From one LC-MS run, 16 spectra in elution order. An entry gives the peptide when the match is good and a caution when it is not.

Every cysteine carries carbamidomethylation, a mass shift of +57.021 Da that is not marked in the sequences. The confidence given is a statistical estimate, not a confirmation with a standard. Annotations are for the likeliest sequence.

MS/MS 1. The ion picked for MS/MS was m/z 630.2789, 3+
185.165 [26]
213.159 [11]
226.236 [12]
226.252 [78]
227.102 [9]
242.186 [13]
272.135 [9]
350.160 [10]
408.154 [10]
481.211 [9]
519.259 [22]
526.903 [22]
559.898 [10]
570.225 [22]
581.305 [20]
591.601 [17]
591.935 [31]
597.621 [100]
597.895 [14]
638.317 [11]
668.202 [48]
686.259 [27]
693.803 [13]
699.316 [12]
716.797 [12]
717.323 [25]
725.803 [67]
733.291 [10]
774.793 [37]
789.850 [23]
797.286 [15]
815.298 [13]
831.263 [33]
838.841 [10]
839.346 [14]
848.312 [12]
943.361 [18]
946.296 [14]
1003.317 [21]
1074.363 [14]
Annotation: 638.317 = y5; 774.793 = y13(2+); 838.841 = y14(2+); 213.159 = b2; 519.259 = y4-H2O; 725.803 = y13-H3PO4(2+); 789.850 = y14-H3PO4(2+); 185.165 = a2; 597.621 = p-H3PO4(3+); 839.346 = y14(2+) iso1
What it could be:
* VLKPESEDS[+79.9663]DATDM[+15.9949]KK | 0.45
* VLKPES[+79.9663]EDSDATDM[+15.9949]KK | 0.15
* anything else | 0.40
Same sequence; the site is what is uncertain.

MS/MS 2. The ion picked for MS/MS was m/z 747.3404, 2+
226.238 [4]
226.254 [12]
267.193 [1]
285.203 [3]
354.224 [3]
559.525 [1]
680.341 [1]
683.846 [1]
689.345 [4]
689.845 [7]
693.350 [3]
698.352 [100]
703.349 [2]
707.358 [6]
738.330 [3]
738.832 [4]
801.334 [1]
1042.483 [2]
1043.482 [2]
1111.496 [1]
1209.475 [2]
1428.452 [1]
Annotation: 693.350 = y7; 1042.483 = y10; 1209.475 = y11; 285.203 = b2; 801.334 = b6; 1111.496 = y11-H3PO4; 267.193 = b2-H2O; 354.224 = b3-H3PO4; 703.349 = b6-H3PO4; 698.352 = p-H3PO4(2+); 738.330 = p-H2O(2+); 738.832 = p-NH3(2+)
What it could be:
* RKS[+79.9663]FSDAVSSSSR | 0.85
* anything else | 0.15
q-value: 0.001
Order not fixed by the main ion series: R1-K2, F4-D6, A7-R13

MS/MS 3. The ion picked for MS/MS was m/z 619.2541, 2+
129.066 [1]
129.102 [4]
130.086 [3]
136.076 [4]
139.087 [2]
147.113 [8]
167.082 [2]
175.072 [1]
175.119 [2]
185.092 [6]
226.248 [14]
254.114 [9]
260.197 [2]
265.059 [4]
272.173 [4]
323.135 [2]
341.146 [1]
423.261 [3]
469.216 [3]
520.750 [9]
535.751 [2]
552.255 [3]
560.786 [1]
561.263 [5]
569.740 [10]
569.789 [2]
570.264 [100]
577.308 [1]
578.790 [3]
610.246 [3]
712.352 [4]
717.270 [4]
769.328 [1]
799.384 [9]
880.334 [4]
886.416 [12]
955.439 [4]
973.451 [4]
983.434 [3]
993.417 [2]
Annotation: 147.113 = y1; 260.197 = y2; 423.261 = y3; 712.352 = y6; 799.384 = y7; 886.416 = y8; 973.451 = y9; 535.751 = y10(2+); 265.059 = b2; 129.102 = y1-H2O; 130.086 = y1-NH3; 955.439 = y9-H2O; 167.082 = b2-H3PO4; 254.114 = b3-H3PO4; 341.146 = b4-H3PO4; 717.270 = b8-H3PO4; 880.334 = b9-H3PO4; 993.417 = b10-H3PO4; 570.264 = p-H3PO4(2+); 610.246 = p-H2O(2+); 175.072 = int SS; 185.092 = int PS; 136.076 = imm. Y
What it could be:
* S[+79.9663]PSSSSSDYIK | 0.99
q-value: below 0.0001
Order not fixed by the main ion series: S6-D8

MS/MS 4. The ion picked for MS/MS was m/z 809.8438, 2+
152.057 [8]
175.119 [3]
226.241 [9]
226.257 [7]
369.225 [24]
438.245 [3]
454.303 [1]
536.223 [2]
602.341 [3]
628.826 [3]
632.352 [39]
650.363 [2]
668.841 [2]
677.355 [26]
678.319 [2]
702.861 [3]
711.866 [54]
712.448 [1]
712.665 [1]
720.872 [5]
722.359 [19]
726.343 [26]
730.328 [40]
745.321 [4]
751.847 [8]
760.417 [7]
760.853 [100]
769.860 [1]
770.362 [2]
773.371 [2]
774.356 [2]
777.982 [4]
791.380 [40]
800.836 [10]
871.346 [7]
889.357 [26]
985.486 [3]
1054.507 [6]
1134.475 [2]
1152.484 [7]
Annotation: 175.119 = y1; 369.225 = y3; 536.223 = y4; 730.328 = y6; 726.343 = y12(2+); 889.357 = b7; 438.245 = y4-H3PO4; 632.352 = y6-H3PO4; 628.826 = y11-H3PO4(2+); 677.355 = y12-H3PO4(2+); 791.380 = b7-H3PO4; 871.346 = b7-H2O; 985.486 = b9-H3PO4; 1152.484 = b10-H3PO4; 760.853 = p-H3PO4(2+); 800.836 = p-H2O(2+); 722.359 = int PPRQQD
What it could be:
* S[+79.9663]PPRQQDPPS[+79.9663]PPR | 0.99
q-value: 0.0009
Order not fixed by the main ion series: P2-D7

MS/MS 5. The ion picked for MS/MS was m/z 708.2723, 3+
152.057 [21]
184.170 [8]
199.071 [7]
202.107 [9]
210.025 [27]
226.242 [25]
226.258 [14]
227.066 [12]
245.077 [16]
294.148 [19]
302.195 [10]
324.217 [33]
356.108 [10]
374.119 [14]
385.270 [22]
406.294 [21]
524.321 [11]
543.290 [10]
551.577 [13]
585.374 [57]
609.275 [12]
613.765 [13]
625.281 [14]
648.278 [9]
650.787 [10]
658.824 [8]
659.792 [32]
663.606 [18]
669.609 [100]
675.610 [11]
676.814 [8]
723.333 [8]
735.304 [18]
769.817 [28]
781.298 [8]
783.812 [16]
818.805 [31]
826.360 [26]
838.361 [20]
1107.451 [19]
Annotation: 294.148 = y2; 723.333 = y6; 838.361 = y7; 613.765 = y11(2+); 735.304 = y14(2+); 818.805 = y15(2+); 245.077 = b2; 374.119 = b3; 769.817 = y15-H3PO4(2+); 826.360 = y16-H3PO4(2+); 227.066 = b2-H2O; 356.108 = b3-H2O; 675.610 = p-H3PO4(3+)
What it could be:
* EDELS[+79.9663]GGESSDVDADKDM[+15.9949]K | 0.65
* EDELSGGESS[+79.9663]DVDADKDM[+15.9949]K | 0.10
* EDELSGGES[+79.9663]SDVDADKDM[+15.9949]K | 0.10
Same sequence; the site is what is uncertain.

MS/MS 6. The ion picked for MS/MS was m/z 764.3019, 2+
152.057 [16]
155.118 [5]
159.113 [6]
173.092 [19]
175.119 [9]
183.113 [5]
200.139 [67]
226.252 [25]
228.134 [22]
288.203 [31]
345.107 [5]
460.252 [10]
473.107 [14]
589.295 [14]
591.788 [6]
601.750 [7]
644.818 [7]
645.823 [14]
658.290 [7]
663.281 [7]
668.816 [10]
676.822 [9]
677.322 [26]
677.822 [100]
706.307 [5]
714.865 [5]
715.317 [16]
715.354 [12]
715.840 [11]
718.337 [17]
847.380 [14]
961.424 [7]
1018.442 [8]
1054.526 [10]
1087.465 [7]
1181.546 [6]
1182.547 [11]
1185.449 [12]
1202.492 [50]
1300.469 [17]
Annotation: 175.119 = y1; 288.203 = y2; 460.252 = y4; 589.295 = y5; 718.337 = y6; 847.380 = y7; 961.424 = y8; 1018.442 = y9; 1185.449 = y10; 1300.469 = y11; 228.134 = b2; 1087.465 = y10-H3PO4; 1202.492 = y11-H3PO4; 601.750 = y11-H3PO4(2+); 658.290 = y12-H3PO4(2+); 200.139 = a2; 715.317 = p-H3PO4(2+)
What it could be:
* NIDS[+79.9663]GNEEEGDIR | 0.99
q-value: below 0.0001
Order not fixed by the main ion series: N1-I2, G10-D11

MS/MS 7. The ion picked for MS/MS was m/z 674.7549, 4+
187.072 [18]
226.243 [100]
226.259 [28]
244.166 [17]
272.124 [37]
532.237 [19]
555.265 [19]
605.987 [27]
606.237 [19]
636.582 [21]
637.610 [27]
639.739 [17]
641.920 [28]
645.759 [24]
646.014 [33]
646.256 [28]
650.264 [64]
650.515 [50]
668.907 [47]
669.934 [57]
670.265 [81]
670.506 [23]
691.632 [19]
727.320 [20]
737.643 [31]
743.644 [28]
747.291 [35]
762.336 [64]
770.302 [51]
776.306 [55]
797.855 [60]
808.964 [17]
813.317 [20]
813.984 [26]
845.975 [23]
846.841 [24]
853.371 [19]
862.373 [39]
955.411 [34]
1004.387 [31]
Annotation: 555.265 = y4; 846.841 = y14(2+); 1004.387 = y17(2+); 669.934 = y17(3+); 808.964 = y20(3+); 272.124 = b3; 762.336 = y13-H3PO4(2+); 797.855 = y14-H3PO4(2+); 862.373 = y15-H3PO4(2+); 955.411 = y17-H3PO4(2+); 650.264 = p-H3PO4(4+); 650.515 = p-H3PO4(4+) iso1; 670.265 = y17(3+) iso1
What it could be:
* AAESS[+79.9663]YGEEAAS[+79.9663]DHQYGEVNHER | 0.40
* AAES[+79.9663]SYGEEAAS[+79.9663]DHQYGEVNHER | 0.25
* AAESSY[+79.9663]GEEAAS[+79.9663]DHQYGEVNHER | 0.20
Same sequence; the site is what is uncertain.

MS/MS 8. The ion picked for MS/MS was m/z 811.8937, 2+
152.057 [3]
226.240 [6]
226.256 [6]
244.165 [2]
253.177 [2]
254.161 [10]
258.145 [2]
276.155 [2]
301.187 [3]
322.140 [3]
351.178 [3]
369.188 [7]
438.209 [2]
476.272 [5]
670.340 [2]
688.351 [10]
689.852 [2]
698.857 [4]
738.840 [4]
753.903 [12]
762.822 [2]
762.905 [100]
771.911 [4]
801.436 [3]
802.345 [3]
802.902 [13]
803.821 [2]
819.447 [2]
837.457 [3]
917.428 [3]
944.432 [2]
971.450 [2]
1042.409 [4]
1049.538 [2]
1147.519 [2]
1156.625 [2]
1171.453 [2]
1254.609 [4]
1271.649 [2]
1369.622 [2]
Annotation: 276.155 = y2; 476.272 = y4; 688.351 = y6; 801.436 = y7; 1254.609 = y11; 1369.622 = y12; 254.161 = b2; 369.188 = b3; 1147.519 = b10; 738.840 = b13(2+); 258.145 = y2-H2O; 670.340 = y6-H2O; 1156.625 = y11-H3PO4; 1271.649 = y12-H3PO4; 351.178 = b3-H2O; 438.209 = b4-H3PO4; 837.457 = b8-H3PO4; 917.428 = b8-H2O; 1049.538 = b10-H3PO4; 689.852 = b13-H3PO4(2+); 762.905 = p-H3PO4(2+)
What it could be:
* RPDS[+79.9663]ASKLPDSLEK | 0.60
* RPDSAS[+79.9663]KLPDSLEK | 0.35
Same sequence; the site is what is uncertain.

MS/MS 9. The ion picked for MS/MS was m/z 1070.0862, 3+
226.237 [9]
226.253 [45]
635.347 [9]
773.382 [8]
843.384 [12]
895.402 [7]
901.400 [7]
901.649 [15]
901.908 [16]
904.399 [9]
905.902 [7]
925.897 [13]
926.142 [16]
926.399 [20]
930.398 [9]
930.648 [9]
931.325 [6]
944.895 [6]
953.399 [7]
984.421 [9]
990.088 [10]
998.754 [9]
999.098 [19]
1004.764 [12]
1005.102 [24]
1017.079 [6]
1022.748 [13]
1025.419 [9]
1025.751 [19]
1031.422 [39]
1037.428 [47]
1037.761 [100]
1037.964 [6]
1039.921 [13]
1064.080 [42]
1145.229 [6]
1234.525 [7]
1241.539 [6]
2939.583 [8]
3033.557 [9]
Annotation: 931.325 = y8; 843.384 = b7; 953.399 = b17(2+); 904.399 = y9-H3PO4; 944.895 = b17-NH3(2+); 1037.428 = p-H3PO4(3+); 1064.080 = p-H2O(3+); 1037.761 = p-H3PO4(3+) iso1
What it could be:
* EAEDLERPNGPKTS[+79.9663]DADGDEAGECTS[+79.9663]AAR | 0.30
* EAEDLERPNGPKTS[+79.9663]DADGDEAGECT[+79.9663]SAAR | 0.10
* EAEDLERPNGPKT[+79.9663]SDADGDEAGECTS[+79.9663]AAR | 0.10
* anything else | 0.50
Same sequence; the site is what is uncertain.

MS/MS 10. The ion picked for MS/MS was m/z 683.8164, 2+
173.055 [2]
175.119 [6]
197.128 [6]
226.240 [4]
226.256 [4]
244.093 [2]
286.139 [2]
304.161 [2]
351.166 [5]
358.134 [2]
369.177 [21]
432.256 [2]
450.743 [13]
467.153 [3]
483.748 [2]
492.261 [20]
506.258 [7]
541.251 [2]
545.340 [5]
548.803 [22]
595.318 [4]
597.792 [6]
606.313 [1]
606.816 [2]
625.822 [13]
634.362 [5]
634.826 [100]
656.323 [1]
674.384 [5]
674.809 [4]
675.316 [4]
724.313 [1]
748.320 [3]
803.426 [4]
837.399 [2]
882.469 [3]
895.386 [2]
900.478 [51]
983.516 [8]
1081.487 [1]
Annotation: 175.119 = y1; 304.161 = y2; 432.256 = y3; 545.340 = y4; 674.384 = y5; 803.426 = y6; 900.478 = y7; 450.743 = y7(2+); 1081.487 = y8; 541.251 = y8(2+); 597.792 = y9(2+); 173.055 = b2; 286.139 = b3; 467.153 = b4; 882.469 = y7-H2O; 983.516 = y8-H3PO4; 492.261 = y8-H3PO4(2+); 548.803 = y9-H3PO4(2+); 606.313 = y10-H3PO4(2+); 369.177 = b4-H3PO4; 724.313 = b7-H3PO4; 837.399 = b8-H3PO4; 634.826 = p-H3PO4(2+); 674.809 = p-H2O(2+); 606.816 = y10-H3PO4(2+) iso1; 675.316 = p-H2O(2+) iso1
What it could be:
* GDLT[+79.9663]PEELKER | 0.99
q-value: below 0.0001
Order not fixed by the main ion series: G1-D2

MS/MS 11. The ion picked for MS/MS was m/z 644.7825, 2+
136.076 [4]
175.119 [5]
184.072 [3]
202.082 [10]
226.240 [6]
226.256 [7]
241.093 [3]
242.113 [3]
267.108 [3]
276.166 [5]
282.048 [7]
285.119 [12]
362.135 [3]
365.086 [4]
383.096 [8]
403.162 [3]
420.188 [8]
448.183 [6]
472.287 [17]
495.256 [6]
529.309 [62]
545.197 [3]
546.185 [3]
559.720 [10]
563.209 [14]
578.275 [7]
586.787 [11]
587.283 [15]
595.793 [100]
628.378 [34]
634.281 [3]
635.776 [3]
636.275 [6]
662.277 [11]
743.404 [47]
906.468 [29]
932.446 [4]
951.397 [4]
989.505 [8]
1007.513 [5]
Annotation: 175.119 = y1; 276.166 = y2; 472.287 = y4; 529.309 = y5; 628.378 = y6; 743.404 = y7; 906.468 = y8; 1007.513 = y9; 282.048 = b2; 383.096 = b3; 989.505 = y9-H2O; 495.256 = y9-H2O(2+); 184.072 = b2-H3PO4; 285.119 = b3-H3PO4; 365.086 = b3-H2O; 448.183 = b4-H3PO4; 563.209 = b5-H3PO4; 662.277 = b6-H3PO4; 595.793 = p-H3PO4(2+); 635.776 = p-H2O(2+); 136.076 = imm. Y
What it could be:
* S[+79.9663]NTYDVGPVTR | 0.85
* SNT[+79.9663]YDVGPVTR | 0.10
Same sequence; the site is what is uncertain.
Order not fixed by the main ion series: S1-N2, P8-V9

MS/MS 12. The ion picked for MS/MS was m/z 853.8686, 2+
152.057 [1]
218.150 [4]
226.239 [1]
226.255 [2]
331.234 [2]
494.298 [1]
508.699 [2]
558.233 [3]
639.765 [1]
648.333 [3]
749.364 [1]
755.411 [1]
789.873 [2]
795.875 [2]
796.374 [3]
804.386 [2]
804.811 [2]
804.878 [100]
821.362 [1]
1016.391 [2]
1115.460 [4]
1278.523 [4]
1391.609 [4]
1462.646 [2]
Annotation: 218.150 = y2; 331.234 = y3; 494.298 = y4; 648.333 = y11(2+); 749.364 = y13(2+); 1016.391 = b9-H3PO4; 508.699 = b9-H3PO4(2+); 1115.460 = b10-H3PO4; 558.233 = b10-H3PO4(2+); 1278.523 = b11-H3PO4; 639.765 = b11-H3PO4(2+); 1391.609 = b12-H3PO4; 1462.646 = b13-H3PO4; 804.878 = p-H3PO4(2+)
What it could be:
* [+42.0106]-S[+79.9663]SDSSREENVYLAK | 0.95
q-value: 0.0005
Order not fixed by the main ion series: S2-D3, S4-V10, A13-K14

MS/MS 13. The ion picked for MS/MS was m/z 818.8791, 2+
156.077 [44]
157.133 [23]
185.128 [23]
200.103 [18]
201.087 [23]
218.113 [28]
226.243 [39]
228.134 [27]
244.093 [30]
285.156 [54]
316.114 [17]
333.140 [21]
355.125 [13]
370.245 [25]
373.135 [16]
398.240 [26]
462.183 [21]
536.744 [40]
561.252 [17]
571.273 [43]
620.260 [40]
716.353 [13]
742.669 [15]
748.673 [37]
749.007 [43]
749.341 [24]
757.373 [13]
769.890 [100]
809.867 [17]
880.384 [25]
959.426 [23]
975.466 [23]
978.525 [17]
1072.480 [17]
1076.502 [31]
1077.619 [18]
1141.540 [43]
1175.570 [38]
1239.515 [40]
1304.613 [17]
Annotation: 218.113 = y2; 333.140 = y3; 462.183 = y4; 561.252 = y5; 757.373 = y7; 185.128 = b2; 880.384 = b8; 1076.502 = b10; 1175.570 = b11; 1304.613 = b12; 200.103 = y2-H2O; 201.087 = y2-NH3; 316.114 = y3-NH3; 959.426 = b9-H2O; 978.525 = b10-H3PO4; 157.133 = a2; 769.890 = p-H3PO4(2+); 809.867 = p-H2O(2+); 355.125 = int EDQ-H2O; 373.135 = int EDQ
What it could be:
* ALS[+79.9663]TSKPDPVVEDQA | 0.40
* ALSTS[+79.9663]KPDPVVEDQA | 0.30
* ALST[+79.9663]SKPDPVVEDQA | 0.20
Same sequence; the site is what is uncertain.

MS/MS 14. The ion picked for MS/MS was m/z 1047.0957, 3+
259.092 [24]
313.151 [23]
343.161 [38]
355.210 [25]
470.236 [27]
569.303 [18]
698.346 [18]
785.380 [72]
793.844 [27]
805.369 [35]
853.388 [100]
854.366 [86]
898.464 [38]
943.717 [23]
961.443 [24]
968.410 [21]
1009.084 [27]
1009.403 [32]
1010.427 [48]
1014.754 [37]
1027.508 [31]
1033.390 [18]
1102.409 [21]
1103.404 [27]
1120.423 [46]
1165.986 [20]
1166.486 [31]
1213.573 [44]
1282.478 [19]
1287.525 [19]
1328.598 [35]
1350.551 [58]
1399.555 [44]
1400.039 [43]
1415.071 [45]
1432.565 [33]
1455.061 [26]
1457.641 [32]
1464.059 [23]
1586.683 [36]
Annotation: 853.388 = y7; 968.410 = y8; 1282.478 = y10; 854.366 = y14(2+); 1010.427 = y17(2+); 1009.403 = y26(3+); 470.236 = b4; 1033.390 = b9; 1120.423 = b10; 1432.565 = b13; 805.369 = y14-H3PO4(2+); 961.443 = y17-H3PO4(2+); 1102.409 = b10-H2O; 1103.404 = b10-NH3; 313.151 = int PSQ; 343.161 = int ASPS
What it could be:
* LQNNDDM[+15.9949]DASPSQPLSQS[+79.9663]FDPCFNTSK | 0.85
* LQNNDDM[+15.9949]DASPSQPLS[+79.9663]QSFDPCFNTSK | 0.05
Same sequence; the site is what is uncertain.
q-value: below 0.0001
Order not fixed by the main ion series: Q2-N4, D5-A9, P11-Q13, P14-Q17, S18-F19, P21-K27

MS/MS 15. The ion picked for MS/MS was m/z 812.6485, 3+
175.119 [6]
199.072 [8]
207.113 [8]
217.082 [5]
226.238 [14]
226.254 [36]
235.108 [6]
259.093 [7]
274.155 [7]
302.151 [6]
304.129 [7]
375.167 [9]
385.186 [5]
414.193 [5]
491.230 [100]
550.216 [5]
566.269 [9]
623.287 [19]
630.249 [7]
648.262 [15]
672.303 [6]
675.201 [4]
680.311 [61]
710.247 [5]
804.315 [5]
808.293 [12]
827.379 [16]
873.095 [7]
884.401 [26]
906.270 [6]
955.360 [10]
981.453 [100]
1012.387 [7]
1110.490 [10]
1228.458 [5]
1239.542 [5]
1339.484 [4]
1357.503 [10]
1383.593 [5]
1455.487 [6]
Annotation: 175.119 = y1; 566.269 = y5; 623.287 = y6; 680.311 = y7; 827.379 = y8; 414.193 = y8(2+); 884.401 = y9; 981.453 = y10; 491.230 = y10(2+); 1110.490 = y11; 1239.542 = y12; 1383.593 = y14; 235.108 = b2; 675.201 = b6; 906.270 = b8; 1455.487 = b13; 304.129 = b3-H3PO4; 375.167 = b4-H3PO4; 648.262 = b7-H3PO4; 808.293 = b8-H3PO4; 955.360 = b9-H3PO4; 1012.387 = b10-H3PO4; 1228.458 = b12-H3PO4; 1357.503 = b13-H3PO4; 207.113 = a2; 199.072 = int SE-H2O; 217.082 = int SE; 259.093 = int EE; 302.151 = int PGF
What it could be:
* SFS[+79.9663]ASDACFGSEEPGFGGGGYNR | 0.65
* SFSAS[+79.9663]DACFGSEEPGFGGGGYNR | 0.25
* S[+79.9663]FSASDACFGSEEPGFGGGGYNR | 0.10
Same sequence; the site is what is uncertain.

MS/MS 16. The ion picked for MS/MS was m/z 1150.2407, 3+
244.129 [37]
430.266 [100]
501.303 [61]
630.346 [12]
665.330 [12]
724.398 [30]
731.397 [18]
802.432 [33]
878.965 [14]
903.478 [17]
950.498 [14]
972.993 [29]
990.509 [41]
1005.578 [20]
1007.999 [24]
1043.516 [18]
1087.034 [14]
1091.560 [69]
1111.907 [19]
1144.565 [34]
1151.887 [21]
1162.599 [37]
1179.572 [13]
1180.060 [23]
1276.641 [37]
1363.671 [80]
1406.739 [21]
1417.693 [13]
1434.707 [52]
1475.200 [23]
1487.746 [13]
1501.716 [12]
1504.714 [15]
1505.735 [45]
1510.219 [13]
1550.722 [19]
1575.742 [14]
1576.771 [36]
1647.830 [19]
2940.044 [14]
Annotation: 430.266 = y4; 501.303 = y5; 630.346 = y6; 731.397 = y7; 802.432 = y8; 903.478 = y9; 990.509 = y10; 1091.560 = y11; 1162.599 = y12; 1276.641 = y13; 1363.671 = y14; 1434.707 = y15; 1505.735 = y16; 1576.771 = y17; 1647.830 = y18; 972.993 = y21(2+); 724.398 = b7; 1005.578 = b10; 1504.714 = b15; 1007.999 = b21(2+); 1043.516 = b22(2+); 1087.034 = b23(2+); 1179.572 = b25(2+); 1510.219 = b32(2+); 1417.693 = y15-NH3; 1487.746 = y16-H2O; 1406.739 = b15-H3PO4; 1501.716 = b32-NH3(2+); 1144.565 = p-NH3(3+)
What it could be:
* GKPLEQAPLASSS[+79.9663]SAPSLAAAASNATSTATEAPSVK | 0.25
* GKPLEQAPLASS[+79.9663]SSAPSLAAAASNATSTATEAPSVK | 0.25
* GKPLEQAPLAS[+79.9663]SSSAPSLAAAASNATSTATEAPSVK | 0.25
* GKPLEQAPLASSSS[+79.9663]APSLAAAASNATSTATEAPSVK | 0.15
Same sequence; the site is what is uncertain.

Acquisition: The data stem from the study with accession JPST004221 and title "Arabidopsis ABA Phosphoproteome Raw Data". Species: Arabidopsis thaliana. The sample: strain: Col-0; genotype: wild type; material: root; treatment: abscisic acid (ABA); dose: 50 µM; time: 0 min; extract: phosphopeptide enrichment (HAMMOC). Enzyme used for proteolysis: trypsin. Instrument: Q Exactive, HCD.